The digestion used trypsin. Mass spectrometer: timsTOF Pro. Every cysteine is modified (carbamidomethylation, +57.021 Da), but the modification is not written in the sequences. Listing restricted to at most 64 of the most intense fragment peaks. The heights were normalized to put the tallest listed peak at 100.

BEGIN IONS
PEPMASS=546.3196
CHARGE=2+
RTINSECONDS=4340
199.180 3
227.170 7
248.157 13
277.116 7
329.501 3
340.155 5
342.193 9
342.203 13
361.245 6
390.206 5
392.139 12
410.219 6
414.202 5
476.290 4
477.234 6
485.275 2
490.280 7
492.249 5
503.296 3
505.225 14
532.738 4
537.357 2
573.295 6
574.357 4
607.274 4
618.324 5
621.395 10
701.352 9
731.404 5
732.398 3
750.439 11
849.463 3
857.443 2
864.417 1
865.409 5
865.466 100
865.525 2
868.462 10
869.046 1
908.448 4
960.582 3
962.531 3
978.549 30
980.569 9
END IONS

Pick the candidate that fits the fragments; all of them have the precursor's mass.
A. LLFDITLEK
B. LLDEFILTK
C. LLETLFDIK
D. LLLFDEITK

B

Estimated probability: 0.99
Fragment ions: y2 +TK at 248.157, y3 +L at 361.245, y5 +FI at 621.395, y6 +E at 750.439, y7 +D at 865.466, y8 +L at 978.549, b3 +LLD at 342.203, b5 +EF at 618.324, b6 +I at 731.404, a2 at 199.180, internal-EF at 277.116, internal-LDEF at 505.225